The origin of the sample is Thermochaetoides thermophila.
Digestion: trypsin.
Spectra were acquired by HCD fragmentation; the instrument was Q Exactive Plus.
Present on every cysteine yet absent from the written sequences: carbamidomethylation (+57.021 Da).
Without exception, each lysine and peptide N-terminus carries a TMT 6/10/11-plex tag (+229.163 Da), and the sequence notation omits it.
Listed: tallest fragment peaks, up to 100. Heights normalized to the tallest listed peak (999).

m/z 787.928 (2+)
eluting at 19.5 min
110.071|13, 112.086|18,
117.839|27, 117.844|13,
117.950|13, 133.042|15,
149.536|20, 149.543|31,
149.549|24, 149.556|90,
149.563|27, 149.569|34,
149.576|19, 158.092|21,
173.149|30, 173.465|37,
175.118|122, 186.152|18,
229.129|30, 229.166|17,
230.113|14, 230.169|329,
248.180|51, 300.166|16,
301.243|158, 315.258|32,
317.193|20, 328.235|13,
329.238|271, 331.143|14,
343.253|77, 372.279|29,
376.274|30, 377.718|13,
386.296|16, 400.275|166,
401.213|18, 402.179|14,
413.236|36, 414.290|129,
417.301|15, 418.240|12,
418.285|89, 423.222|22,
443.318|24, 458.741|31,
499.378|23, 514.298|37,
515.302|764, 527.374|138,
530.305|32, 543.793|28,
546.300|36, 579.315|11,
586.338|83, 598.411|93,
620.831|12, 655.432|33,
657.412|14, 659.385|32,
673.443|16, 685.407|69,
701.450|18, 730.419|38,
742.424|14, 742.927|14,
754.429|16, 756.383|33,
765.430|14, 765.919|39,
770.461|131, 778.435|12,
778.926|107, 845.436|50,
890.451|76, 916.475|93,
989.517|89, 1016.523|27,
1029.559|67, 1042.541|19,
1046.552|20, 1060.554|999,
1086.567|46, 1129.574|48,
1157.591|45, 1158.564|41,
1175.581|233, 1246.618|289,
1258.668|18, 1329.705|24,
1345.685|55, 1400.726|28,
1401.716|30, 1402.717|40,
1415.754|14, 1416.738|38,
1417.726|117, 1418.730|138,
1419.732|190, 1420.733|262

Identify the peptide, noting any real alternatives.
VAN[+0.9840]AVCALGATAAR
Match confidence: 0.99
Next best: none

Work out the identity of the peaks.
175.118 [y1] | 317.193 [y3] | 418.240 [y4] | 546.300 [y6] | 659.385 [y7] | 730.419 [y8] | 890.451 [y9] | 989.517 [y10] | 1060.554 [y11] | 1175.581 [y12] | 1246.618 [y13] | 329.238 [b1] | 400.275 [b2] | 515.302 [b3] | 586.338 [b4] | 685.407 [b5] | 845.436 [b6] | 916.475 [b7] | 1029.559 [b8] | 1258.668 [b11] | 1329.705 [b12] | 1400.726 [b13] | 158.092 [y1-NH3] | 229.129 [y2-NH3] | 300.166 [y3-NH3] | 401.213 [y4-NH3] | 1042.541 [y11-H2O] | 1158.564 [y12-NH3] | 301.243 [a1] | 372.279 [a2] | 657.412 [a5] | 778.926 [prec-H2O^2] | 230.113 [int. GAT] | 331.143 [int. AVC] | 402.179 [int. AVCA] | 112.086 [immonium R-NH3] | 133.042 [immonium C(cam)] | 230.169 [intact tag]

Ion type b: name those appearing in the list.
b1, b2, b3, b4, b5, b6, b7, b8, b11, b12 and b13.

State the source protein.
Adenylosuccinate lyase (CTHT_0024020, G0S543, Chaetomium thermophilum), residues 247 to 260.

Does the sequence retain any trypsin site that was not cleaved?
There are none.

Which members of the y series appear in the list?
y1, y3, y4, y6, y7, y8, y9, y10, y11, y12 and y13.